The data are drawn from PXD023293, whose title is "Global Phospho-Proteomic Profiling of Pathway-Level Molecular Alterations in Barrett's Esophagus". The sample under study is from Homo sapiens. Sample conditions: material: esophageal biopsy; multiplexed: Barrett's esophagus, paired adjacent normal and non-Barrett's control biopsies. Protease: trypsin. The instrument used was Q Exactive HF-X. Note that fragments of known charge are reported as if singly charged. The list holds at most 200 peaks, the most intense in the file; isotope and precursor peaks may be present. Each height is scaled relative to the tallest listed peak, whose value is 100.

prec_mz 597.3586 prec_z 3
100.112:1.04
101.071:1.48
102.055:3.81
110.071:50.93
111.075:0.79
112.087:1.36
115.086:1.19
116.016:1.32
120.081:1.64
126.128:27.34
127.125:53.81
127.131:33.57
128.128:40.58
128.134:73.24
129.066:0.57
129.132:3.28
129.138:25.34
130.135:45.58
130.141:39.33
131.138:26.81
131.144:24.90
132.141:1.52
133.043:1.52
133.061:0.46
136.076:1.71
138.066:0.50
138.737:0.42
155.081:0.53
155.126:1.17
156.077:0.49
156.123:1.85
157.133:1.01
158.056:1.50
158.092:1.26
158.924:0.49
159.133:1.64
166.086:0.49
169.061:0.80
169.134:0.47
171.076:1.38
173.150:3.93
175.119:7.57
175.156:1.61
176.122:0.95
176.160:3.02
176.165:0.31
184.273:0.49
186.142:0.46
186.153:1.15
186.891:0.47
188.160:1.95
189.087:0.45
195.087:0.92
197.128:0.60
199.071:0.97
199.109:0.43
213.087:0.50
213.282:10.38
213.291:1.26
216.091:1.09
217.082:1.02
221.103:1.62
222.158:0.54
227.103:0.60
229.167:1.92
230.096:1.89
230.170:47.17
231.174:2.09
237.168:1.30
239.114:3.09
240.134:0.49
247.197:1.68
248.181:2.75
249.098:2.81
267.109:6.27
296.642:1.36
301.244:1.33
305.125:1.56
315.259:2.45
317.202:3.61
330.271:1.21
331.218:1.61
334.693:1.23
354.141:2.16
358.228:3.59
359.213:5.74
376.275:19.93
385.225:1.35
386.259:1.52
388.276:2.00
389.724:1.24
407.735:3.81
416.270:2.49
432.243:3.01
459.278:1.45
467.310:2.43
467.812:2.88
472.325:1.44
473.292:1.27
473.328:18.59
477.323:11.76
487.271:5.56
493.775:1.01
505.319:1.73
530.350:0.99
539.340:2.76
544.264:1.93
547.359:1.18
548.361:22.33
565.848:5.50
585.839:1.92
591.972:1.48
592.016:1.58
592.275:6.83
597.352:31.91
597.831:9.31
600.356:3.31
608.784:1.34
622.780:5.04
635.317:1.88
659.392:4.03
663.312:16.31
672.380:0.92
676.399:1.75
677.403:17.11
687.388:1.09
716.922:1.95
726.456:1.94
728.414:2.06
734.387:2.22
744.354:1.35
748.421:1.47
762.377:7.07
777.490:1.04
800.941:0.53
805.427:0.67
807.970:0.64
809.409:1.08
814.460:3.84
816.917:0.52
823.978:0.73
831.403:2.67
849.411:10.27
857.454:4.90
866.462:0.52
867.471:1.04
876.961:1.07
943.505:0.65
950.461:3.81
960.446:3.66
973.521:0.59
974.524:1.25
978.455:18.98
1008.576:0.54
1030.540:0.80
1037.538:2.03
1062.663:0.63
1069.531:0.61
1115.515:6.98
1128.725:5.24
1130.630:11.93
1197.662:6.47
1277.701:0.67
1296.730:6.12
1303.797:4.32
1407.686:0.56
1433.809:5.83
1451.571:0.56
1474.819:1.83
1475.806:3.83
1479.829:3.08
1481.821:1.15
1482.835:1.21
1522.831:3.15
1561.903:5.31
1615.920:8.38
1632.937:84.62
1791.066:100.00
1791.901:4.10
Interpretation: [TMT6plex]-QELQEAK[TMT6plex]EK[TMT6plex]
Probability: 0.90
Competing matches: none
Elemental formula: C70[13C]12H139N16[15N]3O24
Precursor error: -0.8 ppm
Bonds covered: 7 of 8
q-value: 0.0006
Protein: Nuclear mitotic apparatus protein 1 (NUMA1, Q14980)
Protein positions: 847-855
Neutral mass: 1789.054 Da
Order taken from the database: A6-K7
Matched peaks:
376.275,y1+ +K[TMT6plex]
505.319,y2+ +E
467.310,y4++ +AK[TMT6plex]
1062.663,y5+ +E
1303.797,y7+ +LQ
716.922,y8++ +E
358.228,b1+ +[TMT6plex]-Q
487.271,b2+ +E
600.356,b3+ +L
728.414,b4+ +Q
857.454,b5+ +E
459.278,a2+
101.071,imm Q
102.055,imm E
230.170,cleaved tag
126.128,reporter ion
127.125,reporter ion
127.131,reporter ion
128.128,reporter ion
128.134,reporter ion
129.132,reporter ion
129.138,reporter ion
130.135,reporter ion
130.141,reporter ion
131.138,reporter ion
131.144,reporter ion
132.141,reporter ion M+1
231.174,cleaved tag M+1
467.812,y4++ M+1